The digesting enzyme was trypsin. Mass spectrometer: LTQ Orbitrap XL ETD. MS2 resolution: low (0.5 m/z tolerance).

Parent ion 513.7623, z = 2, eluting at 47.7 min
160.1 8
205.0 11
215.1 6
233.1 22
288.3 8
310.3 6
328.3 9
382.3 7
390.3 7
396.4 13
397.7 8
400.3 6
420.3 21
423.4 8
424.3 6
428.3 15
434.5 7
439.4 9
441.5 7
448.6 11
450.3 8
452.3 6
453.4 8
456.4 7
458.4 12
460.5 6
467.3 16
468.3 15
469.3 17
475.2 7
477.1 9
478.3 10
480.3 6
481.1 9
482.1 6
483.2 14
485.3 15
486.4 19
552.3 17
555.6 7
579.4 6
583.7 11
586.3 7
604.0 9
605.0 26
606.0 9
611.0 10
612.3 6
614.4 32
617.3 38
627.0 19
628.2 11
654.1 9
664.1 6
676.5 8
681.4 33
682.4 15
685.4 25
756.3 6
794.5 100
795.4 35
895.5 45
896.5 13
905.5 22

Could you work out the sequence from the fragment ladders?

The precursor is at m/z 513.7623, its charge is 2+, and its neutral mass is 1025.510 Da.

We read the y series from the C-terminus, starting from water plus a proton (19.018):
y2 310.3: +291.3 = a gap that could be C(+57.02) + M, or K/Q + Y
y3 423.4: +113.1 = L/I
y4 552.3: +128.9 = E
y5 681.4: +129.1 = E
y6 794.5: +113.1 = L/I
y7 895.5: +101.0 = T
Last y -> MH+ (whole peptide): 131.0 = M

b series | from N-terminus | start H+ (1.007):
b2 233.1: +232.1 = a gap that could be M + T
b4 475.2: +242.1 = a gap that could be E + L/I, or K/Q + N

Putting the steps together: MTLEEL<291.3>. This is not a full sequence. L is written for L/I.

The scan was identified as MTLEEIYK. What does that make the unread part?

Gap 291.3 -> YK (291.158)
The peptide's calculated mass is 1025.510 Da.

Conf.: confident
Fragment assignments:
ion	m/z
y2	310.3
y3	423.4
y4	552.3
y5	681.4
y6	794.5
y6++	397.7
y7	895.5
b2	233.1
b4	475.2
b2-H2O	215.1
b3-H2O	328.3
b5-H2O	586.3
a2	205.0
y5 isotope	682.4
y6 isotope	795.4
y7 isotope	896.5